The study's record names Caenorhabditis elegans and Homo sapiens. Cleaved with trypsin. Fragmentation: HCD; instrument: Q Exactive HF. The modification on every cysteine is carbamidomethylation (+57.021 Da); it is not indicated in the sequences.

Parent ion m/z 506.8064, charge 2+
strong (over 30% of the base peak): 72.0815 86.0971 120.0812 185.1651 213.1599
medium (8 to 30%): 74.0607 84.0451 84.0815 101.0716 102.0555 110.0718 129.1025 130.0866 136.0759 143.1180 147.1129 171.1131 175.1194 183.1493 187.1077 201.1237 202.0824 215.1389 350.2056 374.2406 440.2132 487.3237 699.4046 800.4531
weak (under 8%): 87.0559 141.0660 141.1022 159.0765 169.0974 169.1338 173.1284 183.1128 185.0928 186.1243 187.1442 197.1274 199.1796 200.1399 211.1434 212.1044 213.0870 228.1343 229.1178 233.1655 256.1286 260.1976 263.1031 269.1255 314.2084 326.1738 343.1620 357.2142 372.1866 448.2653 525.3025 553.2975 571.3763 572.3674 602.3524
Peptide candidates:
#1 VLTPDLNLK (0.99)
Mods: none; Molecular formula: C46H81N11O14; Precursor mass error: +1.8 ppm; Intensity explained: 69%; Bonds covered: 7 of 8; Measured neutral mass: 1011.598 Da
Ion assignments:
y1 147.1129
y2 260.1976
y3 374.2406
y4 487.3237
y5 602.3524
y6 699.4046
y6^2+ 350.2056
y7 800.4531
b2 213.1599
b3 314.2084
y1-H2O 129.1025
y1-NH3 130.0866
y3-NH3 357.2142
y8-H2O^2+ 448.2653
a2 185.1651
internal-PD-CO 185.0928
internal-LT-CO 187.1442
internal-LT-H2O 197.1274
internal-LN-CO 200.1399
internal-DL-CO 201.1237
internal-PD 213.0870
internal-LT 215.1389
internal-LN 228.1343
internal-DL 229.1178
internal-PDL 326.1738
internal-DLN 343.1620
internal-PDLN 440.2132
internal-PDLNL 553.2975
Imm-V 72.0815
Imm-T 74.0607
Imm-K-NH3 84.0815
Imm-L/I 86.0971
Imm-N 87.0559